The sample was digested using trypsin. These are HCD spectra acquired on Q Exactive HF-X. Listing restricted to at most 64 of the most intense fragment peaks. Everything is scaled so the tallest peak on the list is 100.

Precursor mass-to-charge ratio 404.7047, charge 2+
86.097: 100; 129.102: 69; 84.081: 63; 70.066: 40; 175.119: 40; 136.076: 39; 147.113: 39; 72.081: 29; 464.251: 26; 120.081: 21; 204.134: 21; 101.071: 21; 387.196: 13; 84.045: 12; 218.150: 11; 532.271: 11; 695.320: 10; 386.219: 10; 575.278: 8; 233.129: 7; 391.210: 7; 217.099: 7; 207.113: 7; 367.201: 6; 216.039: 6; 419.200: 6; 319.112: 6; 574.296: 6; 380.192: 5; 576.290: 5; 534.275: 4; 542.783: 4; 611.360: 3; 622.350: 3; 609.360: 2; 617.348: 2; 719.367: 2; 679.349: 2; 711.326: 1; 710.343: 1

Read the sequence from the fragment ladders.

Precursor: m/z 404.7047; charge: 2+; neutral mass: 807.395 Da.

The y-ion series, read from the C-terminus, with a start of 19.018 (water plus a proton):
y1 147.113: +128.095 = K
y2 204.134: +57.021 = G
y3 367.201: +163.067 = Y
y4 464.251: +97.050 = P
y6 695.320: +231.069 = a gap that fits C + Q (order open)
Delta (MH+ - last y): 113.08 = L/I

The steps fix L[gap 231.069]PYGK, where a mass stands for residues that they leave open. Each L may be isoleucine.

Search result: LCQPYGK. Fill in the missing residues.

231.069 = CQ (calculated 231.068)
Total: 807.395 Da calculated, 807.395 Da from the precursor.

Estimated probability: 99%
Annotation: {"70.066": "imm(P)", "84.045": "imm(Q-NH3)", "84.081": "imm(K-NH3)", "86.097": "imm(L/I)", "101.071": "imm(Q)", "129.102": "y1-H2O", "136.076": "imm(Y)", "147.113": "y1", "204.134": "y2", "217.099": "b2", "367.201": "y3", "464.251": "y4", "575.278": "y5-NH3", "695.320": "y6"}